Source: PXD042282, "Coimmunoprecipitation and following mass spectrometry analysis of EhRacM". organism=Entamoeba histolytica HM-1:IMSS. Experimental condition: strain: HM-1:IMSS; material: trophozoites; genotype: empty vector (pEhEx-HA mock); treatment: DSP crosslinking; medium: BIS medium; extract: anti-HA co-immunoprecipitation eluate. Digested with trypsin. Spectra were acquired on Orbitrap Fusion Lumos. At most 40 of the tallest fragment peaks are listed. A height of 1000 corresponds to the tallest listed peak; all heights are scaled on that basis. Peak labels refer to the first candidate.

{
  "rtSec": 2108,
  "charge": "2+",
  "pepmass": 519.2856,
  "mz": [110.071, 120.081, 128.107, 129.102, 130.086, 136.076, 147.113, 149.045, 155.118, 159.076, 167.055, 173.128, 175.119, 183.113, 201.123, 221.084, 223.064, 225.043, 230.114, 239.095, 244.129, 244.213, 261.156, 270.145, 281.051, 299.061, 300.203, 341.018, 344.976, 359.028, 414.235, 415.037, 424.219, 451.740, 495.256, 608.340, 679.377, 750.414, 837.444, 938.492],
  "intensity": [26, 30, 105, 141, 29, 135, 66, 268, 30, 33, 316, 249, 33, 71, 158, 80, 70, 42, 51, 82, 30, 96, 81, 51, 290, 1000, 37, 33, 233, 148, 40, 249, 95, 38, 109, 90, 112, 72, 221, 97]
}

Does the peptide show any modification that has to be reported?
Negative.

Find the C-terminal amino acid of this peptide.
K, lysine.

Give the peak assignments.
147.113  y1 +K
261.156  y2 +N
424.219  y3 +Y
495.256  y4 +A
608.340  y5 +L
679.377  y6 +A
750.414  y7 +A
837.444  y8 +S
938.492  y9 +T
201.123  b2 +VT
129.102  y1-H2O
130.086  y1-NH3
244.129  y2-NH3
183.113  b2-H2O
270.145  b3-H2O
173.128  a2
230.114  int SAA
136.076  imm. Y

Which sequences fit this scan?
VTSAALAYNK [0.99]

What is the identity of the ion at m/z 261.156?
The peak at m/z 261.156 comes from y2, that is, the last 2 residues (NK), charge 1+.

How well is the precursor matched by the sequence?
Calculated m/z: 519.2849; error: +1.3 ppm.

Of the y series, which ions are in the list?
y1, y2, y3, y4, y5, y6, y7, y8 and y9.